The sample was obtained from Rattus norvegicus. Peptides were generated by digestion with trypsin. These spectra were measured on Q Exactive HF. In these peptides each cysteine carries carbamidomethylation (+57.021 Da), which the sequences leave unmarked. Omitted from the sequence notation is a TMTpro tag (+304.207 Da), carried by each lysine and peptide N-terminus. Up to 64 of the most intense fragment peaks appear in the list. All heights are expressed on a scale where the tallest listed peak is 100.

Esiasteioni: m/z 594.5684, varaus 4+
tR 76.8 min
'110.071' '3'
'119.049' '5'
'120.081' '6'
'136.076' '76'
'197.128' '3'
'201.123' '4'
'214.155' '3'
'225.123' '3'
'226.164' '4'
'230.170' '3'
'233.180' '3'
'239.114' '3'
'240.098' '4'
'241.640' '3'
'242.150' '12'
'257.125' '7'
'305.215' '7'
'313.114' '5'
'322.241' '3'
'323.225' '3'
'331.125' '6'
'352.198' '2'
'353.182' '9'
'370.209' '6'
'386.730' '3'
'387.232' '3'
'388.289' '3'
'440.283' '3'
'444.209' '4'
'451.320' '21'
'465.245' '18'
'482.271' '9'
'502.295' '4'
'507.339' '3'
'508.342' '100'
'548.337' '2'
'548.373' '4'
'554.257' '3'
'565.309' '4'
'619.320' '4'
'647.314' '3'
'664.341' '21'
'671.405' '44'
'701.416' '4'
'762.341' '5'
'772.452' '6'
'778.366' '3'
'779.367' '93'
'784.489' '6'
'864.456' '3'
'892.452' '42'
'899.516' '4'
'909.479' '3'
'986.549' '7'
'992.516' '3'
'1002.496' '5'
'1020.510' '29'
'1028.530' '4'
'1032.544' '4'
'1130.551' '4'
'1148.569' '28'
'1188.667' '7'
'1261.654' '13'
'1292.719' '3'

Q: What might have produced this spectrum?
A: CQADLQQLQSDLYGK
Posterior probability: 99%
Other possibilities: none in contention

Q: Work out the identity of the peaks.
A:
Y immonium	136.076
internal-LQ-CO	214.155
y1^2	226.164
internal-LQ	242.150
internal-QQ	257.125
tag ion	305.215
internal-QSD-H2O	313.114
internal-QSD	331.125
internal-LQQ	370.209
internal-LQSD	444.209
y1	451.320
b1	465.245
y2	508.342
a2	565.309
b3-NH3	647.314
b3	664.341
y3	671.405
b4-NH3	762.341
b4	779.367
y4	784.489
a5	864.456
b5	892.452
y5	899.516
y6	986.549
a6	992.516
b6-H2O	1002.496
b6	1020.510
b7-H2O	1130.551
b7	1148.569
b8	1261.654

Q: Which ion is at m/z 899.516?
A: The ion y5 gives the peak at m/z 899.516; it corresponds to the last 5 residues (DLYGK), charge 1+.